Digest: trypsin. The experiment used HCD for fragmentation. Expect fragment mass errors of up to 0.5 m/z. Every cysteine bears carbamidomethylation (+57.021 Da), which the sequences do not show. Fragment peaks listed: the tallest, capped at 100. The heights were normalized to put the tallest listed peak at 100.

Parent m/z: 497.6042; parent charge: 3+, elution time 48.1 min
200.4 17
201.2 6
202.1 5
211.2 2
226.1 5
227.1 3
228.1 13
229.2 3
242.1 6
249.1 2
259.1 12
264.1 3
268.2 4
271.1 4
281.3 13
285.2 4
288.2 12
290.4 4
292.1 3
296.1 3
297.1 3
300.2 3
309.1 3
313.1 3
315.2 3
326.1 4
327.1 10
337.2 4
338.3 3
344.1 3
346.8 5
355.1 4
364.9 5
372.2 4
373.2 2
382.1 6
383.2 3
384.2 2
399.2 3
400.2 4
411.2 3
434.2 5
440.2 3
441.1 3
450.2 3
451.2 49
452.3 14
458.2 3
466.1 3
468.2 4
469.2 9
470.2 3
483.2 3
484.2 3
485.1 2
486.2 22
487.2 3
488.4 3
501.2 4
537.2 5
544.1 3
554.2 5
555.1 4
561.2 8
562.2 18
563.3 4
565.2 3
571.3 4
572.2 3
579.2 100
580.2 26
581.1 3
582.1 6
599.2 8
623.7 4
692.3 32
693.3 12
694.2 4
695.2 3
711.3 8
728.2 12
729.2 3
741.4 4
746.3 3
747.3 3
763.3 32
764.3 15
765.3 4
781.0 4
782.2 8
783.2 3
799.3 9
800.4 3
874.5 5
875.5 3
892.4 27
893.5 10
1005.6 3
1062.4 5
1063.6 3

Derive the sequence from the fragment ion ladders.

Precursor neutral mass is 1489.791 Da (m/z 497.6042, charge state 3+).

From a start of water plus a proton (19.018), the y ions read from the C-terminal end:
y2 288.2: +269.2 = a gap that may be L/I + R (this step gives no order)
y3 451.2: +163.0 = Y
y4 579.2: +128.0 = K/Q
y5 692.3: +113.1 = L/I
y6 763.3: +71.0 = A
y7 892.4: +129.1 = E
y8 1005.6: +113.2 = L/I
y9 1062.4: +56.8 = G
Last y ion to MH+: 428.4 = a stretch that the mass alone does not identify

Here is the b series, read from the N-terminus and starting from a proton (1.007):
b2 228.1: +227.1 = a gap that may be A + R, or K/Q + V, or L/I + N (this step gives no order)
b3 315.2: +87.1 = S
b5 486.2: +171.0 = a gap that may be G + N (this step gives no order)
b6 599.2: +113.0 = L/I
b7 728.2: +129.0 = E
b8 799.3: +71.1 = A

Between the cleavages of b 315.2 and y 1062.4, by the precursor mass: 114.2 = N

Combined: [gap 227.1]SNGLEAL(K/Q)Y[gap 269.2]. These steps give only the mass of each gap. Mass does not tell L from I, so L stands for either.

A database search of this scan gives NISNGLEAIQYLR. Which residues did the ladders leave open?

227.1 = NI (calculated 227.127)
269.2 = LR (calculated 269.185)
The peptide's calculated mass is 1489.789 Da.

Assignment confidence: 99%
Ion assignments:
- b2, 228.1
- y2, 288.2
- b3-H2O, 297.1
- b3, 315.2
- y6^2, 382.1
- y3, 451.2
- y3 isotope, 452.3
- b5-H2O, 468.2
- b5-NH3, 469.2
- b5-NH3 isotope, 470.2
- b5, 486.2
- b5 isotope, 487.2
- y4-H2O, 561.2
- y4-NH3, 562.2
- y4-NH3 isotope, 563.3
- y4, 579.2
- y4 isotope, 580.2
- b6, 599.2
- y5, 692.3
- y5 isotope, 693.3
- b7-NH3, 711.3
- b7, 728.2
- b7 isotope, 729.2
- y6, 763.3
- y6 isotope, 764.3
- b8, 799.3
- b8 isotope, 800.4
- y7, 892.4
- y7 isotope, 893.5
- y8, 1005.6
- y9, 1062.4
- y9 isotope, 1063.6